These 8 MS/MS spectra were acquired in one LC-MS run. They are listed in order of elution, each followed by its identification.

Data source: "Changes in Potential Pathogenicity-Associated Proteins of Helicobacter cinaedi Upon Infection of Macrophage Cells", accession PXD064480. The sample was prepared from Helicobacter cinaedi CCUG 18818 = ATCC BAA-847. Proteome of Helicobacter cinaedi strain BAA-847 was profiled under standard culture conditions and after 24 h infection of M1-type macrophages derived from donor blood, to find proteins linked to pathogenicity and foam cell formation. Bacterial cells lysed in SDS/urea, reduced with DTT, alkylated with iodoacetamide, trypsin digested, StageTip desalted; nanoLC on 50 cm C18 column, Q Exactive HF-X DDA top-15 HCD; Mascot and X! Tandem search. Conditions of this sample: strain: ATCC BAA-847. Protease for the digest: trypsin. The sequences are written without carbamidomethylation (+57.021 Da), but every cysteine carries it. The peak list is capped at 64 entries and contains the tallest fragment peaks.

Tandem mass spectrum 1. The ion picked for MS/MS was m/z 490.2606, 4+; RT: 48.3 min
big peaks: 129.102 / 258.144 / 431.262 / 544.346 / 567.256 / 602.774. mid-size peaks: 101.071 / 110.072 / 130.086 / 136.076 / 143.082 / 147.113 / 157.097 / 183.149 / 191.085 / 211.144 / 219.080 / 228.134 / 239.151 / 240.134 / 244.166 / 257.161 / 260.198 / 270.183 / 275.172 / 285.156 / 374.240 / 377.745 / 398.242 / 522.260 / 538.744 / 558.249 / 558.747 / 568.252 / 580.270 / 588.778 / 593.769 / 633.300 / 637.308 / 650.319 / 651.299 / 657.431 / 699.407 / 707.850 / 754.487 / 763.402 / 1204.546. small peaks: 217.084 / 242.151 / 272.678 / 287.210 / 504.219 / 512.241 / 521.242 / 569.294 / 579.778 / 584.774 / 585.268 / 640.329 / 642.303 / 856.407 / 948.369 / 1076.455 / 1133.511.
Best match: KKMDHSEYGGAPLLGVQK
Match probability: 0.99
Modified residues: none; Backbone bonds with an ion: 13 of 17; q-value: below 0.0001; Order taken from the database: D4-H5, S6-E7, Y8-G9
Fragment matches: y1+ (147.113), y2+ (275.172), y3+ (374.240), y4+ (431.262), y5+ (544.346), y5++ (272.678), y6+ (657.431), y7+ (754.487), y7++ (377.745), b2++ (129.102), b3+++ (130.086), b5+ (640.329), b7+ (856.407), b9++ (538.744), b10+ (1133.511), b10++ (567.256), b11+ (1204.546), b11++ (602.774), b12++ (651.299), b13++ (707.850), y2-H2O+ (257.161), y2-NH3+ (258.144), b10-H2O++ (558.249), b10-NH3++ (558.747), b11-H2O++ (593.769), b12-H2O++ (642.303), int. GV (157.097), int. PL-CO (183.149), int. PL (211.144), int. SE (217.084), int. VQ (228.134), int. LGV (270.183), int. GVQ (285.156), int. LGVQ (398.242), imm. Q (101.071), imm. H (110.072), imm. Y (136.076)

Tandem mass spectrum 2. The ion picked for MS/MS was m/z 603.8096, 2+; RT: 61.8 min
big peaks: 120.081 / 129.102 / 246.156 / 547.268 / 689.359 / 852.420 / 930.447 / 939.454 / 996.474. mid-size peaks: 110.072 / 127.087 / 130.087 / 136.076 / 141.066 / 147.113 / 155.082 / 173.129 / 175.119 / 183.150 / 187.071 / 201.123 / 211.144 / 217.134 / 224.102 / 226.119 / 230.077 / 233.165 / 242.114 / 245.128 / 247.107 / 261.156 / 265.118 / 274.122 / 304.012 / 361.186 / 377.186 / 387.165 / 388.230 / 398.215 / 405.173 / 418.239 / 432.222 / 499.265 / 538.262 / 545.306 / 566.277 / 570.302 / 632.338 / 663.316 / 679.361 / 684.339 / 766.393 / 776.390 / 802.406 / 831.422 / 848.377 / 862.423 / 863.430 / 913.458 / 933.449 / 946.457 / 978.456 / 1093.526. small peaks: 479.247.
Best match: IPGSYGSLADAR
Match probability: 0.99
Modified residues: none; Backbone bonds with an ion: 11 of 11; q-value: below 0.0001; Order taken from the database: none
Fragment matches: y1+ (175.119), y2+ (246.156), y3+ (361.186), y4+ (432.222), y5+ (545.306), y6+ (632.338), y7+ (689.359), y8+ (852.420), y9+ (939.454), y10+ (996.474), y11+ (1093.526), y11++ (547.268), b2+ (211.144), y10-H2O+ (978.456), y11-H2O++ (538.262), a2+ (183.150), int. PG-CO (127.087), int. PG (155.082), int. SL-CO (173.129), int. AD (187.071), int. SL (201.123), int. PGS-H2O (224.102), int. PGS (242.114), imm. Y (136.076)

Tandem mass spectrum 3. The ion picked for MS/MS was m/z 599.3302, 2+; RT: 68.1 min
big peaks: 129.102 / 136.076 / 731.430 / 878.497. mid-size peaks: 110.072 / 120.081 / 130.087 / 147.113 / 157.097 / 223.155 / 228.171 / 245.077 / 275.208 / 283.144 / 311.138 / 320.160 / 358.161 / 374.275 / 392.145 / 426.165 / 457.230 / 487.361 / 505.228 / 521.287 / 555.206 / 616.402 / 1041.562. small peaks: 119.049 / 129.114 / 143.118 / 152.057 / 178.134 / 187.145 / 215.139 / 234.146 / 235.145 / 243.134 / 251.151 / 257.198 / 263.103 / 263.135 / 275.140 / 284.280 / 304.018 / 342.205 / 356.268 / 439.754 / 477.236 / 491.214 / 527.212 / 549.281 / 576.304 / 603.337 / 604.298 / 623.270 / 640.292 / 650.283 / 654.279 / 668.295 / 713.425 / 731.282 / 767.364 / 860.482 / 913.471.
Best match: GVYFDEIVKK
Match probability: 0.99
Modified residues: none; Backbone bonds with an ion: 8 of 9; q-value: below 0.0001; Order taken from the database: G1-V2
Fragment matches: y1+ (147.113), y2+ (275.208), y3+ (374.275), y4+ (487.361), y5+ (616.402), y6+ (731.430), y7+ (878.497), y7++ (439.754), y8+ (1041.562), y8++ (521.287), b2+ (157.097), b3+ (320.160), y1-NH3+ (130.087), y2-H2O+ (257.198), y3-H2O+ (356.268), y6-H2O+ (713.425), y7-H2O+ (860.482), a2+ (129.102), int. EI-CO (215.139), int. VK (228.171), int. EI (243.134), int. DE (245.077), int. FD (263.103), int. YF-CO (283.144), int. YF (311.138), int. EIV (342.205), int. DEI (358.161), int. FDE (392.145), int. YFD (426.165), int. DEIV (457.230), int. FDEI (505.228), int. YFDE (555.206), imm. F (120.081), imm. Y (136.076)

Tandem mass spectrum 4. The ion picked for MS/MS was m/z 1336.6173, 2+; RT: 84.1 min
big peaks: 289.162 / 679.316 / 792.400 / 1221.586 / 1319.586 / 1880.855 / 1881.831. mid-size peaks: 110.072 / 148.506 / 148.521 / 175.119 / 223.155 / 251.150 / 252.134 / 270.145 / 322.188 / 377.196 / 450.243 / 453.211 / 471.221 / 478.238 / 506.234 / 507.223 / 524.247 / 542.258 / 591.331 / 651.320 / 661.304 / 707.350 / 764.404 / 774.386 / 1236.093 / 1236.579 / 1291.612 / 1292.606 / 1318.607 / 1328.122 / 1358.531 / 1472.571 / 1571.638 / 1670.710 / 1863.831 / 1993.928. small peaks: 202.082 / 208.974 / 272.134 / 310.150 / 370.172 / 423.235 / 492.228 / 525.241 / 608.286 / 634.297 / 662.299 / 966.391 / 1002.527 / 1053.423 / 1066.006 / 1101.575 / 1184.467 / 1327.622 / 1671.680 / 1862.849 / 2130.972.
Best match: SNPATAHLPIVVNSSMSGSSNEDMAR
Match probability: 0.90
Modified residues: none; Backbone bonds with an ion: 16 of 25; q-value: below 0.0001; Order taken from the database: S1-N2, P3-A4, P9-I10, G18-E22, M24-A25
Fragment matches: y1+ (175.119), y3+ (377.196), y4+ (492.228), y9+ (966.391), y10+ (1053.423), y11+ (1184.467), y13+ (1358.531), y14+ (1472.571), y15+ (1571.638), y16+ (1670.710), y18+ (1880.855), y19+ (1993.928), y20+ (2130.972), y20++ (1066.006), y24++ (1236.093), b2+ (202.082), b4+ (370.172), b5+ (471.221), b6+ (542.258), b7+ (679.316), b8+ (792.400), b10+ (1002.527), y18-H2O+ (1862.849), y18-NH3+ (1863.831), b5-H2O+ (453.211), b6-H2O+ (524.247), b7-H2O+ (661.304), b8-H2O+ (774.386), a7+ (651.320), a8+ (764.404), precursor-H2O++ (1327.622), precursor-NH3++ (1328.122), int. HL-CO (223.155), int. HL (251.150), int. PAT-H2O (252.134), int. PAT (270.145), int. TAH (310.150), int. AHL (322.188), int. TAHL (423.235), int. PATAH (478.238), imm. H (110.072)

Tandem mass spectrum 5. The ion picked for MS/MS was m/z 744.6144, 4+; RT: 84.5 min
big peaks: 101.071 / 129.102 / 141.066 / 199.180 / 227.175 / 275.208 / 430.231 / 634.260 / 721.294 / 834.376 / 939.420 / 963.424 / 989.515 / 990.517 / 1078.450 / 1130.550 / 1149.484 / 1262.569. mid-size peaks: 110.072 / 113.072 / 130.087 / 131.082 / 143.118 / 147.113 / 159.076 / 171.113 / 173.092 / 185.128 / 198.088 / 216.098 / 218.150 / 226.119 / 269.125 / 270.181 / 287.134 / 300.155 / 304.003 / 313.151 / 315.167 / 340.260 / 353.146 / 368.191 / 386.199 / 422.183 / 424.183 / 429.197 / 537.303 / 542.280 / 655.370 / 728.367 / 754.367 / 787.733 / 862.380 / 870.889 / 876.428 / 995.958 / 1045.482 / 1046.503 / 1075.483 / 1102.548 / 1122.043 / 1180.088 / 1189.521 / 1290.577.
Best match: GTQSATAVGLVLHGAGQHTNYEMDFDKK
Match probability: 0.99
Modified residues: none; Backbone bonds with an ion: 14 of 27; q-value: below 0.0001; Order taken from the database: G1-T2, S4-A7, G9-L10, G14-H18, Y21-D24, F25-D26
Fragment matches: y1+ (147.113), y2+ (275.208), y4+ (537.303), y8+ (1075.483), y9+ (1189.521), y10+ (1290.577), y15++ (870.889), y16++ (939.420), y17++ (995.958), y18++ (1045.482), y20++ (1130.550), y21++ (1180.088), b2+ (159.076), b3+ (287.134), y1-H2O+ (129.102), y1-NH3+ (130.087), y15-NH3++ (862.380), y20-NH3++ (1122.043), b2-H2O+ (141.066), b3-H2O+ (269.125), a2+ (131.082), int. VGL (270.181), imm. Q (101.071), imm. H (110.072)
Apparently also in the isolation window: IILADEISPDSCR/2 at m/z 744.87, with b2+ (227.175), b3+ (340.260), y3+ (422.183), y5+ (634.260), b6+ (655.370), y6+ (721.294), y7+ (834.376), y8+ (963.424), y9+ (1078.450), y10+ (1149.484), y11+ (1262.569)

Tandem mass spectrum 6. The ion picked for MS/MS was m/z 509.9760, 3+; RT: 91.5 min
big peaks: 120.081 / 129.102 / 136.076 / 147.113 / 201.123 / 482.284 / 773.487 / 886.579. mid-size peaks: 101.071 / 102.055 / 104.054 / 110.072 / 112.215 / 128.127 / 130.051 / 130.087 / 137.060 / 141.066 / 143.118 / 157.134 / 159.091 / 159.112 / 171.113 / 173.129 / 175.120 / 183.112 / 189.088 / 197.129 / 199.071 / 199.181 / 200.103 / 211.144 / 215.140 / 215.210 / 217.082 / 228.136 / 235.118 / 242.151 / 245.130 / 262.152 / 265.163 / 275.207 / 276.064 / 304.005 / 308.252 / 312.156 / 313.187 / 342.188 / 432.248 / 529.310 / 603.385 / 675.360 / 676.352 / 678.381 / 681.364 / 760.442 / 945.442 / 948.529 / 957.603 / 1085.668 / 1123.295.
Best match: LSELGAALGLSQLKK
Match probability: 0.99
Modified residues: none; Backbone bonds with an ion: 8 of 14; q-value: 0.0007; Order taken from the database: L1-S2, E3-L4, G5-A6, G9-L10, S11-L13
Fragment matches: y1+ (147.113), y2+ (275.207), y5+ (603.385), y7+ (773.487), y8+ (886.579), y9+ (957.603), y11+ (1085.668), b2+ (201.123), y1-H2O+ (129.102), y1-NH3+ (130.087), b2-H2O+ (183.112), b3-H2O+ (312.156), a2+ (173.129), int. GAA (200.103), int. LGA (242.151), int. LGAA (313.187), imm. Q (101.071), imm. E (102.055)

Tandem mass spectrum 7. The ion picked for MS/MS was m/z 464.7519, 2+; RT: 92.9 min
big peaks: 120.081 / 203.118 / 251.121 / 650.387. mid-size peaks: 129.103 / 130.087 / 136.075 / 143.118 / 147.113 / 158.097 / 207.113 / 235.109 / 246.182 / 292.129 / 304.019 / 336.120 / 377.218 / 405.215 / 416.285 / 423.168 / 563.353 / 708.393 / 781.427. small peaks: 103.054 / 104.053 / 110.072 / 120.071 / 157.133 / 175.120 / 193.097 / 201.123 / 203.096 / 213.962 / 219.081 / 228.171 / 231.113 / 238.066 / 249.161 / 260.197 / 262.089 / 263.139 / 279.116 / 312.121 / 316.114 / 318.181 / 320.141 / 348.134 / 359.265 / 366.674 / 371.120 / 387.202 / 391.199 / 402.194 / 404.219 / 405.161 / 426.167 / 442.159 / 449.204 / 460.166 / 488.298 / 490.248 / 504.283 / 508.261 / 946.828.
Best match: FMSFGIVK
Match probability: 0.99
Modified residues: none; Backbone bonds with an ion: 7 of 7; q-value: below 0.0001; Order taken from the database: none
Fragment matches: y1+ (147.113), y2+ (246.182), y3+ (359.265), y4+ (416.285), y5+ (563.353), y6+ (650.387), y7+ (781.427), b2+ (279.116), y1-H2O+ (129.103), y1-NH3+ (130.087), y2-H2O+ (228.171), b3-H2O+ (348.134), a2+ (251.121), int. SF-CO (207.113), int. MS (219.081), int. SF (235.109), int. SFG (292.129), int. FGI (318.181), int. SFGI (405.215), int. MSFG (423.168), imm. M (104.053), imm. F (120.081)

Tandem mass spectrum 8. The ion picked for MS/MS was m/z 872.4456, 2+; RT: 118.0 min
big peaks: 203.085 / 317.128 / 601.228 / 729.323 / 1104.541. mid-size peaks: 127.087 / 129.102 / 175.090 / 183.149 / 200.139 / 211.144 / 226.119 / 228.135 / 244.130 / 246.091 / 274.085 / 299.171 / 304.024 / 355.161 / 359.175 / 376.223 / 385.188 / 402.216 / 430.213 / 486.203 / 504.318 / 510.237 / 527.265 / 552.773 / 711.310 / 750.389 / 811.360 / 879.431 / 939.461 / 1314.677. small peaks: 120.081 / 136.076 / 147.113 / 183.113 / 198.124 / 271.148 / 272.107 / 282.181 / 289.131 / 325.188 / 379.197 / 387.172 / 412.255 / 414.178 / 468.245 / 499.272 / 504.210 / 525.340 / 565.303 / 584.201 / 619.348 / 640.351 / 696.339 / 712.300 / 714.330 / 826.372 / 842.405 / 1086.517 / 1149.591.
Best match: AMNLPIPQEMDKPLF
Match probability: 0.99
Modified residues: none; Backbone bonds with an ion: 10 of 14; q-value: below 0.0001; Order taken from the database: A1-M2, P7-Q8, P13-F15
Fragment matches: y3+ (376.223), y4+ (504.318), y5+ (619.348), y6+ (750.389), y7+ (879.431), y9+ (1104.541), y9++ (552.773), y11+ (1314.677), b2+ (203.085), b3+ (317.128), b4+ (430.213), b5+ (527.265), b6+ (640.351), b5-NH3+ (510.237), a2+ (175.090), a3+ (289.131), a4+ (402.216), a5+ (499.272), int. LP-CO (183.149), int. PQ-CO (198.124), int. NL-CO (200.139), int. LP (211.144), int. PQ (226.119), int. NL (228.135), int. DK (244.130), int. MN (246.091), int. NLP (325.188), int. PQE (355.161), int. MNL (359.175), int. IPQE (468.245), int. PQEM (486.203), int. EMDK (504.210), int. PQEMD (601.228), int. PIPQEM (696.339), int. PQEMDK (729.323), imm. F (120.081)